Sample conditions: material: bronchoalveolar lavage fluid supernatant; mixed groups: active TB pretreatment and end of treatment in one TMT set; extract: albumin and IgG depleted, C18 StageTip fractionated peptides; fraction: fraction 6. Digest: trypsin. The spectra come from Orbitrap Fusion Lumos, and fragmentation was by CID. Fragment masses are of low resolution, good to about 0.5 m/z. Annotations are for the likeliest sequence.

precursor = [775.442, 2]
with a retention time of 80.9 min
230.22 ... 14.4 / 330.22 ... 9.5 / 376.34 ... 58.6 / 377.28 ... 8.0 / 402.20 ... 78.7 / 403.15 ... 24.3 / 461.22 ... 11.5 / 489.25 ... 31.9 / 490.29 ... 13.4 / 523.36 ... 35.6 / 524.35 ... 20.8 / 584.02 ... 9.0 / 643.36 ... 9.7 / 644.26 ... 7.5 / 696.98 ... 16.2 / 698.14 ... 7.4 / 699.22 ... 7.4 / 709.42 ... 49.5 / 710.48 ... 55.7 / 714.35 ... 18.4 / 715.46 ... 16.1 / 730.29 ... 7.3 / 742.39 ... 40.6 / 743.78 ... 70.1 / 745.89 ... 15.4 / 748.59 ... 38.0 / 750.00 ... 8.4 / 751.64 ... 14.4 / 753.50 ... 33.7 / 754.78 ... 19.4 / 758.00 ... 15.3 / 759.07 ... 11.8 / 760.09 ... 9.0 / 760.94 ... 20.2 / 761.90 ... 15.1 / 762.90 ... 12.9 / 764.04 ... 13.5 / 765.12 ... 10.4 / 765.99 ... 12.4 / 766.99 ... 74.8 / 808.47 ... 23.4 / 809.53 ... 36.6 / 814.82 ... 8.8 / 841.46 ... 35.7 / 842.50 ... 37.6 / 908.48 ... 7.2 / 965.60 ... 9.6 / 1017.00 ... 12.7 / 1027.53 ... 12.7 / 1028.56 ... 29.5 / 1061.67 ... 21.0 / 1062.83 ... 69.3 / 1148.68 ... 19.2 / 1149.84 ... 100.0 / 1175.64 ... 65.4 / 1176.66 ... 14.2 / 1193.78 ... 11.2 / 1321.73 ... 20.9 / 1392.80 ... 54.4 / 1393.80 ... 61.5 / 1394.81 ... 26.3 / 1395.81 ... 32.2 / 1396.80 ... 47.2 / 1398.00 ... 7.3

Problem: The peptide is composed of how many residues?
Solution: It contains 10 residues.

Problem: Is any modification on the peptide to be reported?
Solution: Yes, the peptide has a TMT 6/10/11-plex tag on the N-terminus and a TMT 6/10/11-plex tag on K10.

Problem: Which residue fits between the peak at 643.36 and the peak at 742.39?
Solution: The residue matching the gap of 99.03 is valine (V), residue mass 99.07.

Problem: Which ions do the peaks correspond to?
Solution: 376.34 (y(1) +K[TMT6plex]), 523.36 (y(2) +F), 709.42 (y(3) +W), 808.47 (y(4) +V), 1061.67 (y(7) +PGV), 1148.68 (y(8) +S), 402.20 (b(2) +[TMT6plex]-GD), 489.25 (b(3) +S), 643.36 (b(5) +PG), 742.39 (b(6) +V), 841.46 (b(7) +V), 1027.53 (b(8) +W), 461.22 (a(3)), 714.35 (a(6)), 377.28 (y(1)+i), 403.15 (b(2)+i), 490.29 (b(3)+i)

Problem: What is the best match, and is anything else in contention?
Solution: [TMT6plex]-GDSPGVVWFK[TMT6plex]
Posterior probability: 99%

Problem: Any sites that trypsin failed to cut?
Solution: There are none.